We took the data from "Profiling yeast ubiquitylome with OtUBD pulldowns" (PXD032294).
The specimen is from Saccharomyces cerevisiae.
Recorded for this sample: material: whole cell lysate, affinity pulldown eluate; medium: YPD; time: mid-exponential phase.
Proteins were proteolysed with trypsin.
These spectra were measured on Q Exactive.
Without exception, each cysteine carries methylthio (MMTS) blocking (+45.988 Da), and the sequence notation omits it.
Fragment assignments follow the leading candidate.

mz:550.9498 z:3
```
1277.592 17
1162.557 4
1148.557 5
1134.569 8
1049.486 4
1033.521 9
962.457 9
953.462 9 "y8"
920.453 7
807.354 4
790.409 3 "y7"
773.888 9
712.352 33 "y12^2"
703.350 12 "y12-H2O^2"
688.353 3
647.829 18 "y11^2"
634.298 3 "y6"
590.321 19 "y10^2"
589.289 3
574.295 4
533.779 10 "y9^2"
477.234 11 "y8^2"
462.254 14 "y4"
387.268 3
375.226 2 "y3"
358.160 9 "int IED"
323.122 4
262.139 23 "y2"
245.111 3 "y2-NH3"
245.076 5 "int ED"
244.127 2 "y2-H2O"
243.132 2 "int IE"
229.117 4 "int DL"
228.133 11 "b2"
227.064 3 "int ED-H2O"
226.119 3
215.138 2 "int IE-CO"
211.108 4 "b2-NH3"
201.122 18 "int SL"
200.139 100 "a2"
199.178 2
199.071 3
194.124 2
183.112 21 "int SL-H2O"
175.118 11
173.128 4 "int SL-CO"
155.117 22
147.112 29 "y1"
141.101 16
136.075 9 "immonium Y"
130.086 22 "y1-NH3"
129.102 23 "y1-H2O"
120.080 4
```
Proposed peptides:
1. NIEDLLYRGDSLDK: near certain, 99%
Chemical formula: C71H115N19O26 | Intensity explained: 73% | Bonds covered: 11 of 13 | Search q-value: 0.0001 | Source protein: Protein transport protein SEC22 (SEC22, P22214) | Protein positions: 150-163 | Order not fixed by the main ion series: N1-I2, G9-D10